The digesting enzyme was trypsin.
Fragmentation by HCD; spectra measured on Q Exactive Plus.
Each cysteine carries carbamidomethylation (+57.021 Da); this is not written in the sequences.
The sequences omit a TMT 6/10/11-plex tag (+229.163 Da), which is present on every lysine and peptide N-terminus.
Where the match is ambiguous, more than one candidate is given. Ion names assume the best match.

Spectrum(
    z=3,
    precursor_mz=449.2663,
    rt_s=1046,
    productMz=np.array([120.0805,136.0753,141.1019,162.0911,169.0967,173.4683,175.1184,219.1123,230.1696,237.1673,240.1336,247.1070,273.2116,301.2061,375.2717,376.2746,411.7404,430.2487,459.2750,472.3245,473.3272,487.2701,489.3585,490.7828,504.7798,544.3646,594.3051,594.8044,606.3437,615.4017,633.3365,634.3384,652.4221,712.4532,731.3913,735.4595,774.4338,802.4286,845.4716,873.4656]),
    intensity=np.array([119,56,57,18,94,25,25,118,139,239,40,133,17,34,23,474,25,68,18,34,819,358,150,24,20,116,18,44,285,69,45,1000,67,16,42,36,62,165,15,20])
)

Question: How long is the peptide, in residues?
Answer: 9 amino acid residues.

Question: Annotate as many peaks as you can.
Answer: 120.0805 [immonium F] | 141.1019 [internal PA-28] | 169.0967 [internal PA] | 230.1696 [whole tag] | 237.1673 [y2^2+] | 240.1336 [internal PAA] | 273.2116 [a1] | 301.2061 [b1] | 376.2746 [y1] | 430.2487 [b2] | 459.2750 [a3] | 473.3272 [y2] | 487.2701 [b3] | 544.3646 [y3] | 606.3437 [a4] | 615.4017 [y4] | 634.3384 [b4] | 712.4532 [y5] | 731.3913 [b5] | 774.4338 [a6] | 802.4286 [b6] | 845.4716 [a7] | 873.4656 [b7]

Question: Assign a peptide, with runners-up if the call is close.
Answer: AEGFPAAPK
Confidence in the match: firm

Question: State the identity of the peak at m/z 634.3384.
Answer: m/z 634.3384 corresponds to b4, i.e. the first 4 residues (AEGF), charge 1+.

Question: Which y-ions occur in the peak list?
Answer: y1, y2, y3, y4 and y5.